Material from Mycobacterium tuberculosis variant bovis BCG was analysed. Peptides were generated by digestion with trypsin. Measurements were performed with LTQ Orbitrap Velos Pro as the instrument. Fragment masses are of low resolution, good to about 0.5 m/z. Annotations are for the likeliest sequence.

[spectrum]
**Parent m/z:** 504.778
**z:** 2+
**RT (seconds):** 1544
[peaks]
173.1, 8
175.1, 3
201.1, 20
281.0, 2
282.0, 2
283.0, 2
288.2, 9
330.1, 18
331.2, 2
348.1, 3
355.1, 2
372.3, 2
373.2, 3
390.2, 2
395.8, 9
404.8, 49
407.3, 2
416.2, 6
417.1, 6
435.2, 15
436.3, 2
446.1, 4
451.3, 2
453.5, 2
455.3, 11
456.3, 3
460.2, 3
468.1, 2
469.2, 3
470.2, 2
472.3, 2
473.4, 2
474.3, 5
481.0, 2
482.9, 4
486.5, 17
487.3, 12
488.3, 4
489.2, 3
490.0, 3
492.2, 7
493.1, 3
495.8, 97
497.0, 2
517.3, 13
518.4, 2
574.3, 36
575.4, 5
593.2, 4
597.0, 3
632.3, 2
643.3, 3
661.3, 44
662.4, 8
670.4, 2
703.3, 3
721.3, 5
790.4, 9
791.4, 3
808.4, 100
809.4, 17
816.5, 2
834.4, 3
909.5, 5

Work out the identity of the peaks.
y1 +R = 175.1 | y2 +L = 288.2 | y3 +Q = 416.2 | y4 +T = 517.3 | y5 +G = 574.3 | y6 +S = 661.3 | y7 +F = 808.4 | y7^2+ = 404.8 | y8 +T = 909.5 | y8^2+ = 455.3 | b2 +VT = 201.1 | b3 +F = 348.1 | b4 +S = 435.2 | b5 +G = 492.2 | b6 +T = 593.2 | b7 +Q = 721.3 | b8 +L = 834.4 | y6-H2O = 643.3 | y7-H2O = 790.4 | y7-H2O^2+ = 395.8 | b3-H2O = 330.1 | b5-H2O = 474.3 | b7-H2O = 703.3 | a2 = 173.1 | parent-H2O^2+ = 495.8 | b4 isotope = 436.3 | y4 isotope = 518.4 | y6 isotope = 662.4 | y7 isotope = 809.4

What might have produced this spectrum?
VTFSGTQLR, confident

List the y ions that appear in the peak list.
y1, y2, y3, y4, y5, y6, y7 and y8.

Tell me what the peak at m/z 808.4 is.
The identity of the m/z 808.4 peak is y7: the last 7 residues (FSGTQLR), charge 1+.

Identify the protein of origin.
Conserved exported protein of uncharacterized function (A4S10_01062, A0A045IMK5), residues 161 to 169 (not unique: other genes encoding it, 3).

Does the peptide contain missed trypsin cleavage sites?
There are none.